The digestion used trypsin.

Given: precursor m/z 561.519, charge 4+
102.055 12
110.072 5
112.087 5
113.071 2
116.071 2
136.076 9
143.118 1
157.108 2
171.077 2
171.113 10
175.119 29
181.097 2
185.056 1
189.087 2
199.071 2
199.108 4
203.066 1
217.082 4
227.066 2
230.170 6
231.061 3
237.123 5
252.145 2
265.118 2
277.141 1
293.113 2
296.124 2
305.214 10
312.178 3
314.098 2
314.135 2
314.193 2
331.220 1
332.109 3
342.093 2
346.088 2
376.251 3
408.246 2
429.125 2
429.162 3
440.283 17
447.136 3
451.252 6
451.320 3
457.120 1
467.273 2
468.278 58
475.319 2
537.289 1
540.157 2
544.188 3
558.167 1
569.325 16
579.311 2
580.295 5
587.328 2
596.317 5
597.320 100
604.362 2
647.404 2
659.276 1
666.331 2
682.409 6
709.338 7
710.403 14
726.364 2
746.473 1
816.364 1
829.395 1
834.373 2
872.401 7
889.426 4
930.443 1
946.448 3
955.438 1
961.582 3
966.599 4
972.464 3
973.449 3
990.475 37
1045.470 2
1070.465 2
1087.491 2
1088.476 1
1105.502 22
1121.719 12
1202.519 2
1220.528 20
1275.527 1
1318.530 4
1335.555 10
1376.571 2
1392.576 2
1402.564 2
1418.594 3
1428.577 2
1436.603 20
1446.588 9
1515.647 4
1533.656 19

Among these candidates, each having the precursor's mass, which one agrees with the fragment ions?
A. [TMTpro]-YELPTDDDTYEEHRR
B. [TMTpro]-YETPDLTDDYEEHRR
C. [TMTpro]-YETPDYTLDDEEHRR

Answer: A, [TMTpro]-YELPTDDDTYEEHRR. b and y ions matched: 13 for A, 7 for B and 5 for C.

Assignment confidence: 99%
Peak assignments: [(102.055, "E immonium"), (110.072, "H immonium"), (112.087, "R-NH3 immonium"), (136.076, "Y immonium"), (157.108, "y1-H2O"), (171.113, "internal-PT-CO"), (175.119, "y1"), (181.097, "internal-PT-H2O"), (189.087, "internal-TD-CO"), (199.071, "internal-TD-H2O"), (199.108, "internal-PT"), (203.066, "internal-DD-CO"), (217.082, "internal-TD"), (231.061, "internal-DD"), (237.123, "internal-TY-CO"), (265.118, "internal-TY"), (293.113, "internal-YE"), (296.124, "internal-PTD-H2O"), (305.214, "tag ion"), (314.098, "internal-TDD-H2O"), (314.135, "internal-PTD"), (314.193, "y2-NH3"), (331.220, "y2"), (332.109, "internal-TDD"), (346.088, "internal-DDD"), (429.162, "internal-PTDD"), (440.283, "a1"), (447.136, "internal-TDDD"), (451.252, "y3-NH3"), (468.278, "b1"), (544.188, "internal-PTDDD"), (569.325, "a2"), (579.311, "b2-H2O"), (580.295, "y4-NH3"), (597.320, "b2"), (659.276, "y10-H2O++"), (682.409, "a3"), (709.338, "y5-NH3"), (710.403, "b3"), (726.364, "y5"), (872.401, "y6-NH3"), (889.426, "y6"), (972.464, "y7-H2O"), (973.449, "y7-NH3"), (990.475, "y7"), (1087.491, "y8-H2O"), (1088.476, "y8-NH3"), (1105.502, "y8"), (1202.519, "y9-H2O"), (1220.528, "y9"), (1318.530, "y10-NH3"), (1335.555, "y10"), (1418.594, "y11-H2O"), (1436.603, "y11"), (1515.647, "y12-H2O"), (1533.656, "y12")]